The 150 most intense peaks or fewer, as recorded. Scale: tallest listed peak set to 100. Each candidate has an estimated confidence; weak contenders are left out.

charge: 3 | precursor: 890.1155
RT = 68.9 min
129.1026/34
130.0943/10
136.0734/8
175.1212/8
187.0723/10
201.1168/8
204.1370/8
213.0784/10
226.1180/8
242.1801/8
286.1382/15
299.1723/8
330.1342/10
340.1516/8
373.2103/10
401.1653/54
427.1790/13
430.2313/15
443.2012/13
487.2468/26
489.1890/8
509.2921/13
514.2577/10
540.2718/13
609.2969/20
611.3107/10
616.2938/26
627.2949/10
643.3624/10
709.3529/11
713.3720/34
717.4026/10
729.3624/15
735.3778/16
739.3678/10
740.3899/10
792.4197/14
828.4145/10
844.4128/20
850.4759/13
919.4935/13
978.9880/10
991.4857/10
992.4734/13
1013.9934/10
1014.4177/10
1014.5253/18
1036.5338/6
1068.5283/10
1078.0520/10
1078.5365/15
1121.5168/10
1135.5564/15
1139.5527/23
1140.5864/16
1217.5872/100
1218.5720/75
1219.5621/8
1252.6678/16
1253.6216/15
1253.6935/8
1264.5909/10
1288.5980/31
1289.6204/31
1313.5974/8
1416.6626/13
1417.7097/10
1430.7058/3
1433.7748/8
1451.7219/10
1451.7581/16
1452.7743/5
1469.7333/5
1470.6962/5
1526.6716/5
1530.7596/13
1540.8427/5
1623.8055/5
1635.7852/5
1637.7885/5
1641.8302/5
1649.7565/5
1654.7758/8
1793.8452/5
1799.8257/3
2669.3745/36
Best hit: ADVDIKAPDVDIKAPEFDIEGPEGK
Reliability: 99%
Modified residues: none
Theoretical neutral mass: 2667.3279 Da
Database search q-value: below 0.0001
Protein match: LOW QUALITY PROTEIN: neuroblast differentiation-associated protein AHNAK-like (LOC109077176, A0A9R0ADB4)
Position in protein: 2310-2334
Taxon: Cyprinus carpio
Labelled peaks: 204.1370 -> y2, 430.2313 -> y4, 487.2468 -> y5, 616.2938 -> y6, 844.4128 -> y8, 991.4857 -> y9, 1217.5872 -> y11, 609.2969 -> y11^2, 1288.5980 -> y12, 1013.9934 -> y19^2, 1078.0520 -> y20^2, 187.0723 -> b2, 286.1382 -> b3, 401.1653 -> b4, 514.2577 -> b5, 713.3720 -> b7, 1139.5527 -> b11, 1252.6678 -> b12, 1451.7581 -> b14, 129.1026 -> y1-H2O, 792.4197 -> b8-H2O, 1433.7748 -> b14-H2O

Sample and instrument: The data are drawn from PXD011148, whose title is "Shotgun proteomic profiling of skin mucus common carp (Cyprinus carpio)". Organism: Cyprinus carpio. Recorded for this sample: material: skin mucus; treatment: Ichthyophthirius multifiliis exposure by cohabitation; time: 1 day post-exposure; group: exposed 1 day. The digest was prepared with trypsin. Analysis was carried out on TripleTOF 5600.